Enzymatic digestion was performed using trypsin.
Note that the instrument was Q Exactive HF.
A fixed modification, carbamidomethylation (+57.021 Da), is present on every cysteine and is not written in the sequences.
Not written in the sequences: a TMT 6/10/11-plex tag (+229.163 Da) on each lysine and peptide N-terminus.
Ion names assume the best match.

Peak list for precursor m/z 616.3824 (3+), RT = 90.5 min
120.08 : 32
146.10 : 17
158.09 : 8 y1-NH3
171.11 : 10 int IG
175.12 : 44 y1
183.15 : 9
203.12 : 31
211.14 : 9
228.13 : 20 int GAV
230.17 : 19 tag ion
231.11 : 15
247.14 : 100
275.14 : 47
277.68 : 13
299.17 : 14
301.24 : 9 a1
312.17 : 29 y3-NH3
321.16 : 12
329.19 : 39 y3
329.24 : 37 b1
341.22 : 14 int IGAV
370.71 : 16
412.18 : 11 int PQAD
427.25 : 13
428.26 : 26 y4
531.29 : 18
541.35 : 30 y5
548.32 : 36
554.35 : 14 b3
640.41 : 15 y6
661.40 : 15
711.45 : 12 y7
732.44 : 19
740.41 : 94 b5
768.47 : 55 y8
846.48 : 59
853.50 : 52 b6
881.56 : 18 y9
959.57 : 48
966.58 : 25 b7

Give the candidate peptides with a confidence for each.
VPQADLLIGAVLVPGR
Match probability: 99%

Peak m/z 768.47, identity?
The ion observed at m/z 768.47 is y8. It represents the last 8 residues (GAVLVPGR), charge 1+.

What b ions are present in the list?
b1, b3, b5, b6 and b7.

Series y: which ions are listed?
y1, y3, y4, y5, y6, y7, y8 and y9.